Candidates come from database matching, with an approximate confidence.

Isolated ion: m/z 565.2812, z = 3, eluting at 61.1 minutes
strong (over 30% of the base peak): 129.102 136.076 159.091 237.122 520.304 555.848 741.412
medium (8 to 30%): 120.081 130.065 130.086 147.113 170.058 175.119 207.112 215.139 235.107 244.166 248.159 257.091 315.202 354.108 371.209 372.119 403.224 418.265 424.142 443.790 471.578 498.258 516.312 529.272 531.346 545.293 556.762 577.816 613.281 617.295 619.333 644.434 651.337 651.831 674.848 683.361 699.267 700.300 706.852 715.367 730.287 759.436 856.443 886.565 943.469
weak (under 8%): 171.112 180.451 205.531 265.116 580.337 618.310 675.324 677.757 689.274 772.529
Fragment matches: 175.119 -> y1 +R | 520.304 -> y9++ | 577.816 -> y10++ +D | 651.337 -> y11++ +M(ox) | 715.367 -> y12++ +Q | 265.116 -> b2 +TY | 619.333 -> y11-CH4SO++ | 683.361 -> y12-CH4SO++ | 706.852 -> y12-NH3++ | 237.122 -> a2 | 136.076 -> immonium Y
Rank 1: TYQM(ox)DPANRLEALR
ID confidence: very likely, 90%
Formula: C71H116N22O24S
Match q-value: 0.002
From protein: Delta-aminolevulinic acid dehydratase (BATR1942_11835, A0ABN3ZBG2)
Neutral mass: 1692.822 Da
Looks chimeric with: WSDPVTEAPK [z=2] - 147.113 -> y1 | 244.166 -> y2 | 315.202 -> y3 | 545.293 -> y5 | 741.412 -> y7 | 856.443 -> y8 | 943.469 -> y9

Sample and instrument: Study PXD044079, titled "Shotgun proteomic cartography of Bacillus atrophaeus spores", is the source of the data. In terms of species, the sample is from Bacillus atrophaeus ATCC 9372. Digestion was done with trypsin. The peptides were measured on Q Exactive HF.